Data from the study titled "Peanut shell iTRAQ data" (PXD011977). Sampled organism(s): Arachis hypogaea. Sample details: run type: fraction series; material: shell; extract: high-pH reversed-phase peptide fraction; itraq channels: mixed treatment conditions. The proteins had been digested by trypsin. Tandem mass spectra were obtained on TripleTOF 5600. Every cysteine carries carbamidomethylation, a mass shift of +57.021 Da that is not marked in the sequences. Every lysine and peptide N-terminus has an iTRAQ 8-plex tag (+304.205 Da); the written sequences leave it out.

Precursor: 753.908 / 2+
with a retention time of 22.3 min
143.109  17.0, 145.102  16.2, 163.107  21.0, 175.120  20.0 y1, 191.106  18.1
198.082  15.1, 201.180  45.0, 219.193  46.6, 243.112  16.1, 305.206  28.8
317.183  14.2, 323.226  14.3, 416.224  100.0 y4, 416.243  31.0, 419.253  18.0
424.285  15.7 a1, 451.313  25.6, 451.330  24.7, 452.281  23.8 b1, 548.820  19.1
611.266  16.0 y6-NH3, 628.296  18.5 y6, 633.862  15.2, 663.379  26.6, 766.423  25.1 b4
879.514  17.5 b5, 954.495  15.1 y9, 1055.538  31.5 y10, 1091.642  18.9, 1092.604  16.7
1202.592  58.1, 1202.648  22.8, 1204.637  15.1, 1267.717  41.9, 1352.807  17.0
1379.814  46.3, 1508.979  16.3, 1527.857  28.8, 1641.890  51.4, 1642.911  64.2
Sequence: FTVNLPDGPSR
How sure: very high
PTMs: only the fixed ones; Molecular formula: C60[13C]7H107N18[15N]O20; Calculated monoisotopic mass: 1505.8145 Da; Bond coverage: 6 of 10; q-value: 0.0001; Protein: Homogentisate 1,2-dioxygenase (Ahy_B03g066231, A0A445A3H1); Protein's organism: Arachis hypogaea; Precursor neutral mass: 1505.801 Da; Order taken from the database: V3-N4, P6-D7, G8-S10